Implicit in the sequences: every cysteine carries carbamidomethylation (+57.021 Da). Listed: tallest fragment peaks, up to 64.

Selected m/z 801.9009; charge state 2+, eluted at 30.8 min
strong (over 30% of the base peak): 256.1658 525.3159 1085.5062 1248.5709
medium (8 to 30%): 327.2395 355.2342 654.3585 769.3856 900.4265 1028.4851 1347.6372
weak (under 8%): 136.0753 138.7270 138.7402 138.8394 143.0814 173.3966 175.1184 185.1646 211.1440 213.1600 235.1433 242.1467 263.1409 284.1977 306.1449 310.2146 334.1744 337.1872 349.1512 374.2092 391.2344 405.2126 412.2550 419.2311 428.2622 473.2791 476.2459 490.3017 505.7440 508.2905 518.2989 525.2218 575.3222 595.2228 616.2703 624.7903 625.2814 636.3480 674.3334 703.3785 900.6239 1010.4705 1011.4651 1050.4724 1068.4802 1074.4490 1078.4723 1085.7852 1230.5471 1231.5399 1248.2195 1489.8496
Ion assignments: 175.1184 (y1 +R); 428.2622 (y4 +PGV); 525.3159 (y5 +P); 654.3585 (y6 +E); 769.3856 (y7 +D); 900.4265 (y8 +M); 1028.4851 (y9 +Q); 1085.5062 (y10 +G); 1248.5709 (y11 +Y); 624.7903 (y11^2); 1347.6372 (y12 +V); 143.0814 (b2 +AA); 256.1658 (b3 +L); 355.2342 (b4 +V); 518.2989 (b5 +Y); 575.3222 (b6 +G); 703.3785 (b7 +Q); 508.2905 (y5-NH3); 636.3480 (y6-H2O); 1010.4705 (y9-H2O); 1011.4651 (y9-NH3); 505.7440 (y9-H2O^2); 1068.4802 (y10-NH3); 1231.5399 (y11-NH3); 616.2703 (y11-NH3^2); 327.2395 (a4); 490.3017 (a5); 185.1646 (int LV-CO); 213.1600 (int LV); 235.1433 (int VY-CO); 263.1409 (int VY); 284.1977 (int ALV); 349.1512 (int YGQ); 136.0753 (imm. Y)
Plausible peptides:
1. AALVYGQMDEPPGVR | 99%
Modifications: none
Molecular formula: C70H111N19O22S
Calculated monoisotopic mass: 1601.7872 Da
Error: +0.0 ppm
Share of listed intensity explained: 89%
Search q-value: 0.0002
Source protein: ATP synthase subunit beta (atpD1, A0A0D8FYN2)
Protein's organism: Ferrimicrobium acidiphilum
Order not fixed by the main ion series: P12-V14

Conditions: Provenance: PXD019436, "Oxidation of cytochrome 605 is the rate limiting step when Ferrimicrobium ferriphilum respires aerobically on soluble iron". Species sampled: Ferrimicrobium acidiphilum DSM 19497. Experimental condition: run type: fraction series; strain: DSM 19497; material: cells; fraction: basic reverse phase fraction 07. The proteins had been digested by trypsin. The spectra come from Orbitrap Fusion, and fragmentation was by HCD.